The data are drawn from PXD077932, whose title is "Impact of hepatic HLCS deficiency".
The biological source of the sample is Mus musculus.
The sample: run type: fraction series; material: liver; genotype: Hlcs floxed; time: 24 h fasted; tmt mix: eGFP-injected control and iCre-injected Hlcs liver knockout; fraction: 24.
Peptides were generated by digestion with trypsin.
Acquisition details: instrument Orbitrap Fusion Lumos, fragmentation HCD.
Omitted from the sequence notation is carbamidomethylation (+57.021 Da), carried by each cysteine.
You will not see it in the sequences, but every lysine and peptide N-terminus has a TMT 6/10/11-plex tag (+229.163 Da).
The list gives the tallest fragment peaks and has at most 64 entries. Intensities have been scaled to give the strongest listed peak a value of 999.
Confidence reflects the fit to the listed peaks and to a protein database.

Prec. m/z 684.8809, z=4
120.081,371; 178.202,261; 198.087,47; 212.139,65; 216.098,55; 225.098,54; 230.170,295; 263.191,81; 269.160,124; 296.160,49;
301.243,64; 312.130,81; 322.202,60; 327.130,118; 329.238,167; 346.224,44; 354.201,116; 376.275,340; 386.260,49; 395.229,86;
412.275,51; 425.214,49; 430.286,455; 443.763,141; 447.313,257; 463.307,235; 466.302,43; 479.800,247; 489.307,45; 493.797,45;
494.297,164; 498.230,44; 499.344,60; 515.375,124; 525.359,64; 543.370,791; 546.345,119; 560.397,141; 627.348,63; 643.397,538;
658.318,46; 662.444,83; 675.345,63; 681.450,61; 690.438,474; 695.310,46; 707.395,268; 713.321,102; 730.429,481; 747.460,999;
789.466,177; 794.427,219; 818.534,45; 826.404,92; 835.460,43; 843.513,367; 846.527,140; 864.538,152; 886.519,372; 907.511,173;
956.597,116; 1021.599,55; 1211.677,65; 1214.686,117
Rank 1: VTIFGVSAGGTSVSSHILSPM[+15.9949]SK (secure, 99%)
Modified residues: oxidation on M21
Molecular formula: C115[13C]8H204N28[15N]2O37S
Share of listed intensity explained: 68%
Backbone bonds with an ion: 11 of 22
Protein: Pyrethroid hydrolase Ces2a (Ces2a, Q8QZR3)
Protein positions: 221-243
Measured neutral mass: 2735.494 Da
Fragment assignments:
- b5, 747.460
- b3, 543.370
- y4-CH4SO, 643.397
- y5-CH4SO, 730.429
- b4, 690.438
- b2, 430.286
- imm. F, 120.081
- y6-CH4SO, 843.513
- y1, 376.275
- whole tag, 230.170
- y4, 707.395
- y2, 463.307
- y5, 794.427
- y6, 907.511
- b1, 329.238
- b6, 846.527
- a3, 515.375
- y3-CH4SO, 546.345
- y7-CH4SO, 956.597
- y4++, 354.201
- a4, 662.444
- SSH internal, 312.130
- a1, 301.243
- b3-H2O, 525.359
- y4-CH4SO++, 322.202
- SAG internal, 216.098
- SH internal, 225.098
- b2-H2O, 412.275
- SSHI internal, 425.214
- SAG-H2O internal, 198.087
- a6, 818.534